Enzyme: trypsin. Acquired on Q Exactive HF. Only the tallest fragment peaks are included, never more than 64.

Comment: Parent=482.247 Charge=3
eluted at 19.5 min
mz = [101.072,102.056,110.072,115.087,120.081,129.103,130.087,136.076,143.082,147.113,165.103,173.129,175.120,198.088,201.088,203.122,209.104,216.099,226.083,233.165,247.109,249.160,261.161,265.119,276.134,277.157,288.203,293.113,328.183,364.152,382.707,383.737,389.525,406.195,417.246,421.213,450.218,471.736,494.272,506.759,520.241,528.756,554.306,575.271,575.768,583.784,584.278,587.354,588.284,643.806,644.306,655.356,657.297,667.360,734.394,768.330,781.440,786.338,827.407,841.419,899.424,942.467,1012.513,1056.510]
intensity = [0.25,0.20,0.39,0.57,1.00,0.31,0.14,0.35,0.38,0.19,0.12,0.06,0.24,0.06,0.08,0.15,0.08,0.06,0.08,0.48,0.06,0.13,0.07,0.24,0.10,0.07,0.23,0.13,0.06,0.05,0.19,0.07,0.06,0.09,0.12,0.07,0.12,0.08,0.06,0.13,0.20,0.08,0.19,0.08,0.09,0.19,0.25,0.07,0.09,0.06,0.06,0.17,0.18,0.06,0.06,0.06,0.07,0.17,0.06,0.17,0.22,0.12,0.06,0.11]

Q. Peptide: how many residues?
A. 12 amino acid residues.

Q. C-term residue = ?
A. R, arginine.

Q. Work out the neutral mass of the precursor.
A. From (m/z − 1.00728) × 3 we get 1443.719 Da.

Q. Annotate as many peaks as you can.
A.
175.120	y1 +R
288.203	y2 +I
417.246	y3 +E
554.306	y4 +H
655.356	y5 +T
328.183	y5++
841.419	y7 +GE
421.213	y7++
942.467	y8 +T
471.736	y8++
1056.510	y9 +N
528.756	y9++
261.161	b2 +LF
520.241	y9-NH3++
583.784	y10-H2O++
584.278	y10-NH3++
644.306	b6-NH3
233.165	a2
198.088	int(NT-H2O)
216.099	int(NT)
276.134	int(FQ)
101.072	immonium Q
102.056	immonium E
110.072	immonium H
120.081	immonium F

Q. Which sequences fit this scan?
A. LFQNTGETHEIR (confidence 99%)